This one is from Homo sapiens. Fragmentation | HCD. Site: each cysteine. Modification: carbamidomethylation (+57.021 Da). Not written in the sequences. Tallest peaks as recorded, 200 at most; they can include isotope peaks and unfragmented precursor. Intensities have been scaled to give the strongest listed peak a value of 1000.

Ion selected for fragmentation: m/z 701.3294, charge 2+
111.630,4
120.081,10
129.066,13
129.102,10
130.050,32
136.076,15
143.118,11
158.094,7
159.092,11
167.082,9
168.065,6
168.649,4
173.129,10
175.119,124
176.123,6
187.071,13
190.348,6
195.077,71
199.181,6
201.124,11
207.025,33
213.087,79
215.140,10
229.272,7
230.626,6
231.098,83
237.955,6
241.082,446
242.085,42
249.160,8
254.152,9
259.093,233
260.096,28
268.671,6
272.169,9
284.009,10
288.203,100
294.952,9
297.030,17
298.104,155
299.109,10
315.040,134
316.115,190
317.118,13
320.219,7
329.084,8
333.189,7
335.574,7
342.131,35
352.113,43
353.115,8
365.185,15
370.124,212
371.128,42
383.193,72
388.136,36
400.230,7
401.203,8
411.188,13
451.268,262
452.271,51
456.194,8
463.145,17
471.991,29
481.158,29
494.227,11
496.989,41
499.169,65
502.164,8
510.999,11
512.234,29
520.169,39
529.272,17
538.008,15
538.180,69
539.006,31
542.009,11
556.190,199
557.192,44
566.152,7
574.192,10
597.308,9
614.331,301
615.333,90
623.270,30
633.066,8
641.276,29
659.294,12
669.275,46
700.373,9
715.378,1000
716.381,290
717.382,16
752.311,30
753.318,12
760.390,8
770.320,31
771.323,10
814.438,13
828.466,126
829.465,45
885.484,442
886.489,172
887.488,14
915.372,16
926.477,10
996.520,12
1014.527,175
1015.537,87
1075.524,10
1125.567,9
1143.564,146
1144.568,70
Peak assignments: 175.119 = y1+ +R, 288.203 = y2+ +I, 451.268 = y3+ +Y, 614.331 = y4+ +Y, 715.378 = y5+ +T, 828.466 = y6+ +I, 885.484 = y7+ +G, 1014.527 = y8+ +E, 1143.564 = y9+ +E, 259.093 = b2+ +EE, 388.136 = b3+ +E, 158.094 = y1-NH3+, 597.308 = y4-NH3+, 996.520 = y8-H2O+, 1125.567 = y9-H2O+, 241.082 = b2-H2O+, 370.124 = b3-H2O+, 499.169 = b4-H2O+, 556.190 = b5-H2O+, 669.275 = b6-H2O+, 770.320 = b7-H2O+, 231.098 = a2+, 187.071 = internal EG, 215.140 = internal IT, 298.104 = internal EEG-H2O, 316.115 = internal EEG, 401.203 = internal EGIT, 136.076 = immonium Y, 176.123 = y1+ iso1, 242.085 = b2-H2O+ iso1, 260.096 = b2+ iso1, 299.109 = internal EEG-H2O iso1, 317.118 = internal EEG iso1, 371.128 = b3-H2O+ iso1, 452.271 = y3+ iso1, 557.192 = b5-H2O+ iso1, 615.333 = y4+ iso1, 716.381 = y5+ iso1, 717.382 = y5+ iso2, 771.323 = b7-H2O+ iso1, 829.465 = y6+ iso1, 886.489 = y7+ iso1, 887.488 = y7+ iso2, 1015.537 = y8+ iso1, 1144.568 = y9+ iso1
Plausible peptides: {"EEEEGITYYIR": "99%"}
Modified residues: none | Elemental formula: C62H92N14O23 | Protein: Amyloid-beta A4 precursor protein-binding family A member 2 (APBA2, Q99767) | Protein's organism: Homo sapiens | Measured neutral mass: 1400.644 Da